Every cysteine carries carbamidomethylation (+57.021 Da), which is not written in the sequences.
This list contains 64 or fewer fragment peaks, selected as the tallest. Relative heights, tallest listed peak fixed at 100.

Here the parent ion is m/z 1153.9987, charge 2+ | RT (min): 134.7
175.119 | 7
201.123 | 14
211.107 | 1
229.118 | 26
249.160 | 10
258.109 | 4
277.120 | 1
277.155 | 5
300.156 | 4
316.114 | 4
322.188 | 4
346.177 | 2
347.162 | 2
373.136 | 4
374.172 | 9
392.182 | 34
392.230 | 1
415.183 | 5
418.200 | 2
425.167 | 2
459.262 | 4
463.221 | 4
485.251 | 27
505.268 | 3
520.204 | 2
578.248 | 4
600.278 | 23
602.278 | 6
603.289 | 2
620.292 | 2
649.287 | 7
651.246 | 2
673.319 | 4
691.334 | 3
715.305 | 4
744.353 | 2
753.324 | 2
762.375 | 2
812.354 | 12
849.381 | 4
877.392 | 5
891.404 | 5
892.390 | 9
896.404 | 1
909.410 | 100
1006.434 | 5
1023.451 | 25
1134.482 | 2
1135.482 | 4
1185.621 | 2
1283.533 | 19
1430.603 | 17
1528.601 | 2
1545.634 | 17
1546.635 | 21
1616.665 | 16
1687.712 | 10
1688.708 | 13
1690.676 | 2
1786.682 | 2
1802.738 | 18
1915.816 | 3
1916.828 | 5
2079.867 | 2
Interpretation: EVYIDAADFMENPPDDYFR
ID confidence: 99%
Other candidates: none close
Modifications: none
Chemical formula: C104H143N23O35S
Monoisotopic mass: 2305.9838 Da
Bond coverage: 16 of 18
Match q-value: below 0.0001
Taxon: Bdellovibrio bacteriovorus
Residues the ladder does not order: E1-V2, M10-E11
Peak annotations: 909.41: y7, 392.18: b3, 485.25: y3, 229.12: b2, 1023.45: y8, 600.28: y4, 1546.64: y12 M+1, 1283.53: y10, 1802.74: y15, 1430.60: y11, 1545.63: y12, 1616.67: y13, 201.12: a2, 1688.71: y14 M+1, 812.35: y6, 1687.71: y14, 249.16: int(YI-CO), 374.17: b3-H2O, 892.39: y7-NH3, 175.12: y1, 602.28: b5-H2O, 891.40: y7-H2O, 877.39: b8, 1916.83: y16 M+1, 277.16: int(YI), 1135.48: y9-NH3, 300.16: int(IDA), 373.14: int(DAAD), 673.32: b6-H2O, 322.19: y2, 715.31: y5, 258.11: int(DAA), 463.22: int(YIDA), 505.27: b4, 691.33: b6, 1915.82: y16, 425.17: int(PPDD), 762.38: b7, 1134.48: y9-H2O, 744.35: b7-H2O, 620.29: b5, 1528.60: y12-NH3, 1690.68: b15-NH3, 211.11: b2-H2O

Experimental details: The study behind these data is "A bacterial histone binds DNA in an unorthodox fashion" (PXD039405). Sample details: organism: Bdellovibrio bacteriovorus; material: cells; extract: whole cell extract; method: Q Exactive, HCD, 120 min gradient. Digest: trypsin. The method of fragmentation was HCD.